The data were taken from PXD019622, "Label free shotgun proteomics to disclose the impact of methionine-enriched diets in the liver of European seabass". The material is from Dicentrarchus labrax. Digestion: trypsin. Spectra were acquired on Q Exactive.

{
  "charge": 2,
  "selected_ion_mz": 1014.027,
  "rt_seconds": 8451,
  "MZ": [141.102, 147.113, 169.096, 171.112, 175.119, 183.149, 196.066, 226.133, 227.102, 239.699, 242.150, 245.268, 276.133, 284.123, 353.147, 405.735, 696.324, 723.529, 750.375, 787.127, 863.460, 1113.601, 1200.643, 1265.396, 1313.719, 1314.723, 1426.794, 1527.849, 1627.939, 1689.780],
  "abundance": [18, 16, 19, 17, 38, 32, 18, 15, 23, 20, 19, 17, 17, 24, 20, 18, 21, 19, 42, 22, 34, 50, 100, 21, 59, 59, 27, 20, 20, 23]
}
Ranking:
  SGPEETLLSHLLVFEAER, probability 0.90
Calculated monoisotopic mass: 2026.0371 Da; Matched intensity: 61%; Backbone bonds with an ion: 8 of 17; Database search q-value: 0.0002; Precursor neutral mass: 2026.039 Da
Annotation: 175.119 -> y_1 | 227.102 -> int. PE | 284.123 -> int. GPE | 353.147 -> b_4-H2O | 696.324 -> b_7-H2O | 750.375 -> y_6 | 863.460 -> y_7 | 1113.601 -> y_9 | 1200.643 -> y_10 | 1313.719 -> y_11 | 1314.723 -> y_11+i | 1426.794 -> y_12 | 1527.849 -> y_13